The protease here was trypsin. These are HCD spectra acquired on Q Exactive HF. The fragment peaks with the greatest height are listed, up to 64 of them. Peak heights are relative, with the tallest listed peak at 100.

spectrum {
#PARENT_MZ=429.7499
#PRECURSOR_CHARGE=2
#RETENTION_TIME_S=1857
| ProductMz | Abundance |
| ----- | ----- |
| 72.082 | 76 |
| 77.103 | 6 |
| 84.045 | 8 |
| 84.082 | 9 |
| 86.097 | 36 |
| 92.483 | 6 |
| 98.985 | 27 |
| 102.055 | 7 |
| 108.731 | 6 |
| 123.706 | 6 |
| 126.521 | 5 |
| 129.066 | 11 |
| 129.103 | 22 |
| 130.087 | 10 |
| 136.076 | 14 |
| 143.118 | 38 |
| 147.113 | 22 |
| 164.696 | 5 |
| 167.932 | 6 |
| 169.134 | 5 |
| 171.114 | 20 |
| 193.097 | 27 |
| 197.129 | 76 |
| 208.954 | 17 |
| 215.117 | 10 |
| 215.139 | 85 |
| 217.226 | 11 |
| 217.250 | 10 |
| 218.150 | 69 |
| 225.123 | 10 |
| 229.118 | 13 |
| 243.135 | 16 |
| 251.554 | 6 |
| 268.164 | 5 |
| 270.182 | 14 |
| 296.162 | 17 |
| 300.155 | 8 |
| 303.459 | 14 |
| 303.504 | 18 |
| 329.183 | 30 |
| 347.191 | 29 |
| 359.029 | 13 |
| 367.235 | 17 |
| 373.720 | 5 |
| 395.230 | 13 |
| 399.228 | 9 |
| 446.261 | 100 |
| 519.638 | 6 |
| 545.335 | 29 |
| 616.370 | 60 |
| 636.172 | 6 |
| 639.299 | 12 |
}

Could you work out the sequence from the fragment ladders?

A neutral mass of 857.485 Da follows from the precursor at m/z 429.7499 with charge 2+.

From a start of water plus a proton (19.018), the y ions read from the C-terminal end:
y1 147.113: +128.095 = K
y2 218.150: +71.037 = A
y3 347.191: +129.041 = E
y4 446.261: +99.070 = V
y5 545.335: +99.074 = V
y6 616.370: +71.035 = A
Mass difference, last y ion to MH+: 242.12 = a gap, perhaps E + L/I, or K + N

Partial sequence: <242.12>AVVEAK.

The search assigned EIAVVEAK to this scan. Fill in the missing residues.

- EI: calculated 242.127, observed 242.12
The whole peptide comes to 857.486 Da, against 857.485 measured.

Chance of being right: 99%
Assignments: imm V at 72.082, imm E-H2O at 84.045, imm K-NH3 at 84.082, imm L/I at 86.097, a1 at 102.055, y1-H2O at 129.103, y1-NH3 at 130.087, int(AV-CO) at 143.118, y1 at 147.113, int(AV) at 171.114, y4-NH3^2 at 215.117, a2 at 215.139, y2 at 218.150, b2-H2O at 225.123, int(VE) at 229.118, b2 at 243.135, int(AVV) at 270.182, b3-H2O at 296.162, int(VEA) at 300.155, y3-H2O at 329.183, y3 at 347.191, b4-H2O at 395.230, int(AVVE) at 399.228, y4 at 446.261, y5 at 545.335, y6 at 616.370